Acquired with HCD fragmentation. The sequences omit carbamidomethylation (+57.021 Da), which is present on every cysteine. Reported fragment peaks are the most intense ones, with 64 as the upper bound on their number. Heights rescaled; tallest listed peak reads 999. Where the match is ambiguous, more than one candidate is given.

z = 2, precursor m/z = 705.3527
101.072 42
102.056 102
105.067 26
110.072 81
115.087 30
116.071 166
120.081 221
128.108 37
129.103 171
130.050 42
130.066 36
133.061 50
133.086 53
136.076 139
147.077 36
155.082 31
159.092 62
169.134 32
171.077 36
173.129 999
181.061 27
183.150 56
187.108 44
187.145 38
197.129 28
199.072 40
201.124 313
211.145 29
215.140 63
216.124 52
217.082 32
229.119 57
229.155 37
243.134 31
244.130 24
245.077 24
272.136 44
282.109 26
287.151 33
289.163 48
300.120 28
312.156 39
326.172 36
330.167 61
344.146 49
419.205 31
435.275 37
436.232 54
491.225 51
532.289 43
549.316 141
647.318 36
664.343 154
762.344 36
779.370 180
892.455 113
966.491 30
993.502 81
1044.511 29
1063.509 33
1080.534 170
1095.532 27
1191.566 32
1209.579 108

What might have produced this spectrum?
SIESTLDDLFRN (prob. 0.99)

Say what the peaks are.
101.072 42 unknown
102.056 102 immonium E
105.067 26 unknown
110.072 81 unknown
115.087 30 unknown
116.071 166 unknown
120.081 221 immonium F
128.108 37 unknown
129.103 171 unknown
130.050 42 unknown
130.066 36 unknown
133.061 50 y1
133.086 53 unknown
136.076 139 unknown
147.077 36 unknown
155.082 31 unknown
159.092 62 unknown
169.134 32 unknown
171.077 36 unknown
173.129 999 a2
181.061 27 unknown
183.150 56 unknown
187.108 44 unknown
187.145 38 int TL-CO
197.129 28 int TL-H2O
199.072 40 int ES-H2O
201.124 313 b2
211.145 29 unknown
215.140 63 int TL
216.124 52 unknown
217.082 32 int ES
229.119 57 int LD
229.155 37 unknown
243.134 31 int IE
244.130 24 unknown
245.077 24 unknown
272.136 44 y2-NH3
282.109 26 unknown
287.151 33 unknown
289.163 48 y2
300.120 28 unknown
312.156 39 b3-H2O
326.172 36 unknown
330.167 61 b3
344.146 49 int LDD
419.205 31 y3-NH3
435.275 37 unknown
436.232 54 y3
491.225 51 unknown
532.289 43 y4-NH3
549.316 141 y4
647.318 36 y5-NH3
664.343 154 y5
762.344 36 y6-NH3
779.370 180 y6
892.455 113 y7
966.491 30 unknown
993.502 81 y8
1044.511 29 unknown
1063.509 33 y9-NH3
1080.534 170 y9
1095.532 27 unknown
1191.566 32 y10-H2O
1209.579 108 y10

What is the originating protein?
Agrin (AGRN, O00468), residues 1168 to 1179.

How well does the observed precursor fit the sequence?
The calculated m/z equals 705.3490; accordingly, the error equals +5.3 ppm.